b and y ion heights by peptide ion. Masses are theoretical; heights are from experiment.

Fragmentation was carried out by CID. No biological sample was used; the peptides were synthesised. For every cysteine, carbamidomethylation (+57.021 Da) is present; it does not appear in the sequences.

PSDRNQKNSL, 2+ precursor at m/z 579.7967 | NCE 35
570.26(100) b5
826.42(82) b7
470.73(58) b8²⁺
514.25(47) b9²⁺
456.22(45) b4
698.32(39) b6
461.27(30) y4
703.37(23) y6
413.71(11) b7²⁺
487.75(11) y8²⁺
333.18(9) y3
940.46(5) b8
219.13(3) y2
349.66(2) b6²⁺

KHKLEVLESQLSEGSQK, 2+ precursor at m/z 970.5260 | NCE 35
906.48(100) y16²⁺
1205.60(37) y11
1092.52(27) y10
1305.75(27) b11
848.54(22) b7
1304.67(22) y12
1546.80(20) y14
635.30(19) y6
1433.71(18) y13
963.47(16) y9
735.45(15) b6
897.47(15) b16²⁺
548.27(14) y5
636.38(14) b5
1192.67(14) b10
419.22(11) y4
1674.89(11) y15
837.95(10) y15²⁺
1064.61(10) b9
1521.83(10) b13
748.38(9) y7
876.44(9) y8
717.36(7) y13²⁺
789.93(6) b14²⁺
977.58(6) b8
596.84(5) b10²⁺
1392.78(5) b12
362.20(4) y3
489.29(4) b8²⁺
1578.85(4) b14
507.34(3) b4
546.76(3) y10²⁺
773.90(3) y14²⁺
833.44(3) b15²⁺
1665.88(3) b15
394.26(2) b3
438.72(2) y8²⁺
482.24(2) y9²⁺
603.30(2) y11²⁺
696.90(2) b12²⁺

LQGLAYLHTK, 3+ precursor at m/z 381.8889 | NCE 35
451.76(100) y8²⁺
242.15(19) b2
515.79(9) y9²⁺
366.71(8) y6²⁺
498.30(8) y4
732.40(5) y6
661.37(4) y5
248.16(3) y2
249.66(2) y4²⁺
331.19(2) y5²⁺
412.26(2) b4
483.29(2) b5
499.28(2) b9²⁺
646.36(2) b6
299.17(1) b3
423.25(1) y7²⁺
448.75(1) b8²⁺

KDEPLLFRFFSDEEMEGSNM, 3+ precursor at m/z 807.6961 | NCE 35
1007.47(100) b16²⁺
1136.52(98) b19²⁺
1079.49(64) b18²⁺
942.95(60) b15²⁺
877.43(42) b14²⁺
789.81(35) y13²⁺
668.24(32) y6
1035.98(27) b17²⁺
1128.38(23) y10
748.38(19) b12²⁺
647.35(16) b10²⁺
690.87(15) b11²⁺
537.20(9) y5
797.28(7) y7
408.15(6) y4
696.39(6) b6
573.82(5) b9²⁺
843.46(5) b7
863.35(5) y14²⁺
926.32(5) y8
1041.35(5) y9
264.10(4) y2
999.56(4) b8
1089.48(4) y18²⁺
500.28(3) b8²⁺
583.31(3) b5
1146.63(3) b9
1146.99(3) y19²⁺
351.13(2) y3
373.17(2) b3
812.90(2) b13²⁺
919.89(2) y15²⁺
976.43(2) y16²⁺
244.13(1) b2
470.22(1) b4
1293.70(1) b10

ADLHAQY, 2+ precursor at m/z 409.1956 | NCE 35
636.31(100) b6
182.08(60) y1
631.32(15) y5
318.66(14) b6²⁺
373.68(12) y6²⁺
187.07(10) b2
310.14(7) y2
381.18(5) y3
437.21(5) b4
508.25(5) b5
518.24(3) y4
746.35(2) y6

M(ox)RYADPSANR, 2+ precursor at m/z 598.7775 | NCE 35
544.28(100) y5
653.27(77) b5
893.41(1) y8
1022.44(1) b9

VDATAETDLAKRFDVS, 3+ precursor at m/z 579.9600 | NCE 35
762.39(100) y14²⁺
676.35(44) y12²⁺
819.90(31) y15²⁺
726.87(27) y13²⁺
640.83(22) y11²⁺
215.10(13) b2
468.27(4) y8²⁺
286.14(3) b3
387.19(2) b4
458.22(2) b5
709.87(2) b13²⁺
767.38(2) b14²⁺
816.92(2) b15²⁺

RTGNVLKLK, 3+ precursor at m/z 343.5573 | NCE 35
429.22(100) b4
501.38(73) y4
388.29(49) y3
528.29(43) b5
441.78(31) b8²⁺
260.20(21) y2
251.19(20) y4²⁺
315.18(16) b3
300.73(15) y5²⁺
147.11(13) y1
264.65(9) b5²⁺
641.37(9) b6
385.24(8) b7²⁺
215.11(7) b4²⁺
321.19(7) b6²⁺
600.44(7) y5
258.16(5) b2
386.26(5) y7²⁺
436.78(4) y8²⁺
194.65(3) y3²⁺
357.75(3) y6²⁺

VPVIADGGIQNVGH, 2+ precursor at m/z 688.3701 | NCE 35
638.84(100) y13²⁺
967.46(83) y10
896.42(61) y9
781.40(53) y8
595.34(50) b6
1080.54(44) y11
540.78(34) y11²⁺
667.35(27) y6
409.28(23) b4
652.37(22) b7
480.32(20) b5
554.27(20) y5
724.37(20) y7
296.20(17) b3
1163.64(17) b12
1179.61(16) y12
590.31(13) y12²⁺
822.47(13) b9
950.53(13) b10
213.10(10) y2
426.21(10) y4
1064.57(8) b11
1220.66(8) b13
312.17(6) y3
197.13(5) b2
709.39(5) b8
484.23(3) y10²⁺
391.20(1) y8²⁺

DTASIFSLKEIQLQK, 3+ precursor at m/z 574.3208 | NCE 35
752.94(100) y13²⁺
717.42(27) y12²⁺
617.36(13) y10²⁺
673.91(8) y11²⁺
546.78(6) b10²⁺
217.08(5) b2
543.83(3) y9²⁺
516.31(2) y4
758.44(2) y6
443.77(1) y7²⁺

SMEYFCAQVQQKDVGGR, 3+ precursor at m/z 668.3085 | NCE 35
892.92(100) y15²⁺
828.40(62) y14²⁺
746.87(56) y13²⁺
593.32(12) y11²⁺
493.77(10) y9²⁺
348.12(8) b3
219.08(6) b2
444.24(6) y8²⁺
511.19(6) b4
808.35(6) b13²⁺
289.16(5) y3
388.23(5) y4
557.80(5) y10²⁺
759.41(5) y7
503.26(3) y5
658.25(3) b5
857.88(3) b14²⁺
887.47(3) y8
380.21(2) y7²⁺
631.35(2) y6
673.34(2) y12²⁺
818.28(2) b6
889.32(2) b7
986.54(2) y9
316.18(1) y6²⁺
750.83(1) b12²⁺
886.39(1) b15²⁺
1017.38(1) b8
1116.45(1) b9

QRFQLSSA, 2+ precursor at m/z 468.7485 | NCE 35
673.38(100) b5
337.19(62) b5²⁺
424.22(49) b7²⁺
760.41(45) b6
177.09(28) y2
377.20(26) y4
264.12(21) y3
560.29(17) b4
380.71(15) b6²⁺
285.17(13) b2
652.33(11) y6
432.24(4) b3
808.43(4) y7
505.26(2) y5